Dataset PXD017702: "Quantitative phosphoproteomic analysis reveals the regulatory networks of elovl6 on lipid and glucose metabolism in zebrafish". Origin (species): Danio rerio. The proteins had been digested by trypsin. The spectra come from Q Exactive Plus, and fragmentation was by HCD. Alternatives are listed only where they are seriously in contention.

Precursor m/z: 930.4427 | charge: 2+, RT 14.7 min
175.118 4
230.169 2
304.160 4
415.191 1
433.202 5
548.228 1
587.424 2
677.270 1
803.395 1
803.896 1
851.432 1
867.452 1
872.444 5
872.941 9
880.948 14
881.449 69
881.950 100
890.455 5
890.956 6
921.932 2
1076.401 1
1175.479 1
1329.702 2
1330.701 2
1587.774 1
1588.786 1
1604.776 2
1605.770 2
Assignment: [TMT6plex]-K[TMT6plex]VSNES[Phospho]EDEER
Conf.: 0.50
Other contenders: [TMT6plex]-K[TMT6plex]VS[Phospho]NESEDEER 0.50
Species: Danio rerio
Assigned peaks (top candidate):
y1 175.118
y2 304.160
y3 433.202
y4 548.228
y5 677.270
b1 587.424
y3-H2O 415.191
y9-H3PO4 1076.401
y10-H3PO4 1175.479
b8-H3PO4 1329.702
b10-H3PO4 1587.774
prec-H3PO4^2+ 881.449
prec-NH3^2+ 921.932
tag ion 230.169
prec-H3PO4^2+ isotope 881.950
b8-H3PO4 isotope 1330.701
b10-H3PO4 isotope 1588.786